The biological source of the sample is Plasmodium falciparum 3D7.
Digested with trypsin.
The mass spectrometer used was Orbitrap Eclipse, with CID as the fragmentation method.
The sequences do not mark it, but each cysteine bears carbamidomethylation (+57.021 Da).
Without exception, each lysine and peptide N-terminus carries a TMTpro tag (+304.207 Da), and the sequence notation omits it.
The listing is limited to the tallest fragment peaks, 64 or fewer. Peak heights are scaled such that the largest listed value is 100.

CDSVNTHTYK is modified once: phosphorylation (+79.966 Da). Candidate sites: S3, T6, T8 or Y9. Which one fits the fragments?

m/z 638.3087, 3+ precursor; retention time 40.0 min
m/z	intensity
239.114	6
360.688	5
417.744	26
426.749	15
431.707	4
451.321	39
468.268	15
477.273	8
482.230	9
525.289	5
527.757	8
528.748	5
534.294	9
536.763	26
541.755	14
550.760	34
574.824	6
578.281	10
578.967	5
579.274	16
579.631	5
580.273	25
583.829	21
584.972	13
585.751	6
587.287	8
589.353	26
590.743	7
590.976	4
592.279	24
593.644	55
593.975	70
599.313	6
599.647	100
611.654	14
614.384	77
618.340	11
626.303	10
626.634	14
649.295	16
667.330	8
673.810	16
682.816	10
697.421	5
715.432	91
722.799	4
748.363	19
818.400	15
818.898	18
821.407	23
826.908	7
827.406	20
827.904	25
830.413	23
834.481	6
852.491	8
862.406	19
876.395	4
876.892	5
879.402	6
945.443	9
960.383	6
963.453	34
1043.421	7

The modification is placed on S3, which gives CDS(ph)VNTHTYK. The ion evidence from y5++ at 477.273, y6++ at 534.294 and y7++ at 583.829 matches a modified S3 and not a modification on T6. There is a fit between y4++ at 426.749, y7++ at 583.829 and y3 at 715.432 and S3, and none between y4++ at 426.749, y7++ at 583.829 and y3 at 715.432 and T8. When tested against y7++ at 583.829, y2 at 614.384 and y3 at 715.432, the placement at S3 holds and the placement at Y9 does not.

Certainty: firm, 99%
What each peak is: 451.321 = y1 | 614.384 = y2 | 715.432 = y3 | 852.491 = y4 | 426.749 = y4++ | 477.273 = y5++ | 534.294 = y6++ | 583.829 = y7++ | 667.330 = y8++ | 580.273 = b2 | 960.383 = b5 | 697.421 = y3-H2O | 834.481 = y4-H2O | 417.744 = y4-H2O++ | 468.268 = y5-H2O++ | 525.289 = y6-H2O++ | 574.824 = y7-H2O++ | 618.340 = y8-H3PO4++ | 649.295 = b3-H3PO4 | 748.363 = b4-H3PO4 | 862.406 = b5-H3PO4 | 963.453 = b6-H3PO4 | 1043.421 = b6-H2O | 550.760 = b7-H3PO4++ | 590.743 = b7-H2O++ | 682.816 = b9-H3PO4++ | 722.799 = b9-H2O++ | 239.114 = internal-TH